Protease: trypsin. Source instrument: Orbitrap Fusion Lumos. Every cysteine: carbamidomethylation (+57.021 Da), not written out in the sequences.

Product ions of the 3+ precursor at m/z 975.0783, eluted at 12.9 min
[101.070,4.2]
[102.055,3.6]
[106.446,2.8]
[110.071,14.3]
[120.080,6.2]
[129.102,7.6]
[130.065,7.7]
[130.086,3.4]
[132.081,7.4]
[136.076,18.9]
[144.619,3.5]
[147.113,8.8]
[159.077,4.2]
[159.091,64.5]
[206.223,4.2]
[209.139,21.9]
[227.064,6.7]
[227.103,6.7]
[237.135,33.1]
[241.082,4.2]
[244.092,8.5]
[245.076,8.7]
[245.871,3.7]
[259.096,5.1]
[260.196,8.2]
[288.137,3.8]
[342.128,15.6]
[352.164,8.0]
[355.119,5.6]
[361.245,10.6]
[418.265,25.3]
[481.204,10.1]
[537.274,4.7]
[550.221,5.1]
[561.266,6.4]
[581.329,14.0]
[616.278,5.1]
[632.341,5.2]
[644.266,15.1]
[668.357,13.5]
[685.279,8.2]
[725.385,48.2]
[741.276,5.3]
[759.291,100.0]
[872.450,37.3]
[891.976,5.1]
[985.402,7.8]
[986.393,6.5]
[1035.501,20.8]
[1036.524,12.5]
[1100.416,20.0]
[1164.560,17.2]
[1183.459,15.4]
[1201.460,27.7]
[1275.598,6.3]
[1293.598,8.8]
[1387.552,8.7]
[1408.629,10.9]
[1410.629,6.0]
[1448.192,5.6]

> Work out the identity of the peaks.
147.113: y1; 260.196: y2; 361.245: y3; 418.265: y4; 581.329: y5; 668.357: y6; 725.385: y7; 872.450: y8; 1035.501: y9; 1164.560: y10; 1293.598: y11; 1408.629: y12; 237.135: b2; 352.164: b3; 481.204: b4; 644.266: b5; 759.291: b6; 1100.416: b9; 1201.460: b10; 1387.552: b11; 129.102: y1-H2O; 130.086: y1-NH3; 1275.598: y11-H2O; 741.276: b6-H2O; 1183.459: b10-H2O; 209.139: a2; 159.077: internal GT; 227.064: internal DE-H2O; 227.103: internal PE; 244.092: internal QD; 245.076: internal DE; 342.128: internal DPE; 101.070: Imm-Q; 102.055: Imm-E; 110.071: Imm-H; 120.080: Imm-F; 136.076: Imm-Y; 159.091: Imm-W

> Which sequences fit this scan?
HVDEYDPEDTWQDEEYFGSYGTLK
Posterior probability: 99%

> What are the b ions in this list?
b2, b3, b4, b5, b6, b9, b10 and b11.

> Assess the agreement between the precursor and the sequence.
Theory gives m/z 975.0788; the error is then -0.5 ppm.

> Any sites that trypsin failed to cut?
The peptide contains none.